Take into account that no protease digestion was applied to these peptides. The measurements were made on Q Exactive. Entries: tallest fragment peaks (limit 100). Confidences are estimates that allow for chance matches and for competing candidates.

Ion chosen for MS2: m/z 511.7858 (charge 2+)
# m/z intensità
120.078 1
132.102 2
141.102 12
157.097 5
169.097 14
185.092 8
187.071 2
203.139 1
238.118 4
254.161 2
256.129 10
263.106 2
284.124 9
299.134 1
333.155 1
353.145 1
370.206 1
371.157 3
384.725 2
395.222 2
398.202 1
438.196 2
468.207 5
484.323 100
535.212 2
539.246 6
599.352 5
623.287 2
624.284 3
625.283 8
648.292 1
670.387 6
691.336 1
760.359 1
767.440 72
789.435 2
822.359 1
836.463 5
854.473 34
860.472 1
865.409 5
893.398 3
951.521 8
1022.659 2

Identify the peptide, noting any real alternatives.
APSPADPRVL
Chance of being right: 99%
Also possible: none in contention

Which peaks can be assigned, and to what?
132.10 y1, 141.10 a2, 157.10 PS-CO internal, 169.10 b2, 185.09 PS internal, 187.07 AD internal, 238.12 b3-H2O, 254.16 PR internal, 256.13 b3, 284.12 PAD internal, 371.16 SPAD internal, 468.21 PSPAD internal, 484.32 y4, 539.25 b6, 599.35 y5, 670.39 y6, 767.44 y7, 836.46 y8-H2O, 854.47 y8, 951.52 y9

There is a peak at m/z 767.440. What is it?
Identity of m/z 767.440: y7 - the last 7 residues (PADPRVL), charge 1+.

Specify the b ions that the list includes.
b2, b3 and b6.